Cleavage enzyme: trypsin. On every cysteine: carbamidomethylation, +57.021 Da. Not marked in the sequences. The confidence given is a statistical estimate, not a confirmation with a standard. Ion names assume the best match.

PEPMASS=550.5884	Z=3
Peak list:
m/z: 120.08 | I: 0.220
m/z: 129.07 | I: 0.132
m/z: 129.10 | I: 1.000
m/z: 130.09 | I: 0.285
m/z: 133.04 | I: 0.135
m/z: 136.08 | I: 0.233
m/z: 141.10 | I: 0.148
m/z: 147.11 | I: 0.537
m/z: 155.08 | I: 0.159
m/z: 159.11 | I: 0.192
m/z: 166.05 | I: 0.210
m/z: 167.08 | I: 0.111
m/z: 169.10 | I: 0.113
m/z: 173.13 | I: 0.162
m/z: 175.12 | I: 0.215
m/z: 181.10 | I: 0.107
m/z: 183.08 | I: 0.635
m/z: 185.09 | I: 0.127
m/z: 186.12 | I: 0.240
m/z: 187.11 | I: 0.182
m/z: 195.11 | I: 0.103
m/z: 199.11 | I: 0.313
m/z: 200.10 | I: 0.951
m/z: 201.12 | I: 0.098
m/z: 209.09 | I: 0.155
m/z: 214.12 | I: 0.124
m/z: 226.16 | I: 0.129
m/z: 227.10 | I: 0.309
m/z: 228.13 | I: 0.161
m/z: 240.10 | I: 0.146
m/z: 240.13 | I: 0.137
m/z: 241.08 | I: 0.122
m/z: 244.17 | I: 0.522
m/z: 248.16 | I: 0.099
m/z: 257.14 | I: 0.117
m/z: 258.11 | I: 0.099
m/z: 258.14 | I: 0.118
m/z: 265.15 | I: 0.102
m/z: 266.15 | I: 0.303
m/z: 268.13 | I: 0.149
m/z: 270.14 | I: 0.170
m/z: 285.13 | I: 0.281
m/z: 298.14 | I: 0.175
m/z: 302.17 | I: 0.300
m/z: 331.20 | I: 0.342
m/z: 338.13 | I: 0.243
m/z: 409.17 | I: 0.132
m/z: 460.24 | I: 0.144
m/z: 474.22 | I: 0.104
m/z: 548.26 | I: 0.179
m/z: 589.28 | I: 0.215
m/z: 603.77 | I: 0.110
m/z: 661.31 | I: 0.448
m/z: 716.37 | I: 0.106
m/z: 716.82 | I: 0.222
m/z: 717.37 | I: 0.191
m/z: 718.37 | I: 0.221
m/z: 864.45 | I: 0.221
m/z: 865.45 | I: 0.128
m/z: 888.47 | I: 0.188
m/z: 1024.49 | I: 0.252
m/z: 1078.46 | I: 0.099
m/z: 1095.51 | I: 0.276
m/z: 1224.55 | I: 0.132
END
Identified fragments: y1 +K 147.11; y2 +P 244.17; y3 +S 331.20; y4 +E 460.24; y5 +E 589.28; y8 +CFK 1024.49; y9 +A 1095.51; y9(2+) 548.26; y10 +E 1224.55; y11(2+) +P 661.31; b2 +AQ 200.10; y1-H2O 129.10; y1-NH3 130.09; y2-H2O 226.16; y10-H2O(2+) 603.77; y12-H2O(2+) 716.82; b2-NH3 183.08; b4-NH3 409.17; int SP-H2O 167.08; int SP 185.09; int EP-CO 199.11; int EP-H2O 209.09; int EP 227.10; int QE-H2O 240.10; int KE-H2O 240.13; int QE 258.11; int KE 258.14; int PEA 298.14; int KEES 474.22; imm. F 120.08; imm. C(cam) 133.04
Interpretation: AQEPEACFKEESPK
Confidence: 0.99
Runners-up: none found
Modifications: only the fixed ones; Precursor error: +1.9 ppm; Backbone bonds with an ion: 10 of 13; Neutral mass: 1648.743 Da